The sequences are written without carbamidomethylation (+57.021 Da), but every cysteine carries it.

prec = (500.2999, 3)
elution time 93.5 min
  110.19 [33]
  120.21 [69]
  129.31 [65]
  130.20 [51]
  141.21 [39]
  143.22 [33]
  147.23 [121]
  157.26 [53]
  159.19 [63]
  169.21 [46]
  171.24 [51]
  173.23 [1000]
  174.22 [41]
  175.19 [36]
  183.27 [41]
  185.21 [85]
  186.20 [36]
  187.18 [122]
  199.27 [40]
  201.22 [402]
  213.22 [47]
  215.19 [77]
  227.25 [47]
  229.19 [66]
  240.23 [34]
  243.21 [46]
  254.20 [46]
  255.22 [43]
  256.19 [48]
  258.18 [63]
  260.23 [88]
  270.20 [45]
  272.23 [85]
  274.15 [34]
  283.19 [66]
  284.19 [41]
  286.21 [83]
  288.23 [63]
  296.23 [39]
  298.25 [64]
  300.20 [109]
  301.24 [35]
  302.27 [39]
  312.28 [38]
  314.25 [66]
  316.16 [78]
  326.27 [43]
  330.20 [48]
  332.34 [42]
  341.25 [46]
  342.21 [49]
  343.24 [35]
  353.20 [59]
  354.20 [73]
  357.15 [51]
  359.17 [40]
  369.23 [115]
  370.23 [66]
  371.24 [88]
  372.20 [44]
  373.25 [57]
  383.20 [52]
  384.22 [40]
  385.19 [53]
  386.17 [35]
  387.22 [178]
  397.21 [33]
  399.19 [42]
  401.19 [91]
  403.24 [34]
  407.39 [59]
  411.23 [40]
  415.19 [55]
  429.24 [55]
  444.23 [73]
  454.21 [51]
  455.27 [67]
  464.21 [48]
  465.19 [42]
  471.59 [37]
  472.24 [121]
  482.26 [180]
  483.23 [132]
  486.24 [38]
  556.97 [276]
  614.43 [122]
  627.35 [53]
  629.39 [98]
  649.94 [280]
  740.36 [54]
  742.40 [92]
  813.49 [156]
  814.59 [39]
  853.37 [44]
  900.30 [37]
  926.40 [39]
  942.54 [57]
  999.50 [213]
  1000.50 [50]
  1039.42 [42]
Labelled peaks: 147.23 -> y1+, 614.43 -> y11++, 649.94 -> y12++, 201.22 -> b2+, 272.23 -> b3+, 629.39 -> b6+, 254.20 -> b3-H2O+, 482.26 -> b5-H2O+, 173.23 -> a2+, 472.24 -> a5+
Call: ISALDEELLALLAK 80% / VVIGSTAVKSPDVVK 10%
Another sequence also explains some of the peaks.
Measured neutral mass: 1497.878 Da

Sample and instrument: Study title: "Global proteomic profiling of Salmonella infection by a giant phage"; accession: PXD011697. The biological source of the sample is Salmonella phage SPN3US. The sample: material: cells; medium: M9CA medium with glucose. The sample was digested using trypsin. Instrument = Orbitrap Fusion Lumos. Fragments were measured at unit resolution, so match them within 0.5 m/z.